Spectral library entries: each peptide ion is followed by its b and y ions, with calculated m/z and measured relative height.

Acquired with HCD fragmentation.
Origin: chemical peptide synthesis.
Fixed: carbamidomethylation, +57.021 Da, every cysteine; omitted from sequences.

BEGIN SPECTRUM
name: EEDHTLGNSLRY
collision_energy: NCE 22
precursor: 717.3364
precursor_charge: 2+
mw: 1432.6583
182.081: 2% (y1); 259.092: 3% (b2); 338.182: 8% (y2); 374.119: 2% (b3); 451.266: 7% (y3);
511.178: 31% (b4); 530.780: 50% (y9 2+); 538.298: 13% (y4); 588.294: 73% (y10 2+); 612.226: 38% (b5);
626.799: 59% (b11 2+); 652.341: 10% (y5); 652.815: 20% (y11 2+); 709.363: 100% (y6); 725.310: 35% (b6);
782.332: 7% (b7); 822.447: 61% (y7); 896.374: 6% (b8); 923.495: 61% (y8); 1096.491: 3% (b10);
1175.580: 6% (y10)
END SPECTRUM

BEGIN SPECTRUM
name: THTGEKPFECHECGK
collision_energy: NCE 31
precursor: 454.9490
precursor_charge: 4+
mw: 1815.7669
147.113: 7% (y1); 204.134: 11% (y2); 239.114: 82% (b2); 315.637: 8% (y5 2+); 340.162: 12% (b3);
364.165: 24% (y3); 376.190: 3% (b7 2+); 388.492: 57% (y9 3+); 395.652: 19% (y6 2+); 397.183: 7% (b4);
431.190: 4% (y10 3+); 442.196: 2% (b11 3+); 460.173: 8% (y7 2+); 485.210: 2% (b12 3+); 493.208: 34% (y4);
514.246: 1% (b9 2+); 526.226: 20% (b5); 526.894: 49% (y13 3+); 533.708: 45% (y8 2+); 538.554: 1% (b13 3+);
557.561: 6% (b14 3+); 572.580: 7% (y14 3+); 582.234: 100% (y9 2+); 594.261: 2% (b10 2+); 630.266: 12% (y5);
646.282: 8% (y10 2+); 654.321: 5% (b6); 662.791: 2% (b11 2+); 710.803: 2% (y11 2+); 739.314: 6% (y12 2+);
789.837: 1% (y13 2+); 790.297: 12% (y6); 919.340: 12% (y7); 1066.408: 7% (y8); 1163.461: 4% (y9)
END SPECTRUM

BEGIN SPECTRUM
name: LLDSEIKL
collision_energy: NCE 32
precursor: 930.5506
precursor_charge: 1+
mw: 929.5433
227.175: 33% (b2); 260.197: 64% (y2); 342.202: 48% (b3); 373.281: 30% (y3); 558.277: 100% (b5);
589.356: 25% (y5); 671.361: 15% (b6); 704.383: 18% (y6); 799.456: 24% (b7); 817.467: 91% (y7)
END SPECTRUM

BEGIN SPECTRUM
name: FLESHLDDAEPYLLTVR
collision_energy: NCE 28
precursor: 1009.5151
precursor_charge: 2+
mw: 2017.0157
175.119: 16% (y1); 261.160: 15% (b2); 375.235: 25% (y3); 390.202: 4% (b3); 488.319: 15% (y4);
614.293: 48% (b5); 727.377: 67% (b6); 771.402: 64% (y13 2+); 814.918: 77% (y14 2+); 842.404: 25% (b7);
861.519: 100% (y7); 879.439: 46% (y15 2+); 935.981: 6% (y16 2+); 957.431: 36% (b8); 990.562: 34% (y8);
1028.468: 22% (b9); 1061.599: 47% (y9); 1157.511: 50% (b10); 1176.626: 41% (y10); 1291.653: 93% (y11);
1404.737: 66% (y12); 1541.796: 8% (y13)
END SPECTRUM

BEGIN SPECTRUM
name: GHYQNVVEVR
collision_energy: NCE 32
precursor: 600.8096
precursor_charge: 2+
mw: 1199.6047
175.119: 10% (y1); 195.088: 100% (b2); 274.187: 26% (y2); 358.151: 26% (b3); 403.230: 6% (y3);
486.210: 5% (b4); 502.298: 9% (y4); 572.299: 10% (y9 2+); 600.253: 4% (b5); 601.367: 4% (y5);
699.321: 4% (b6); 715.410: 22% (y6); 798.389: 2% (b7); 843.468: 40% (y7); 927.432: 3% (b8);
1006.532: 80% (y8)
END SPECTRUM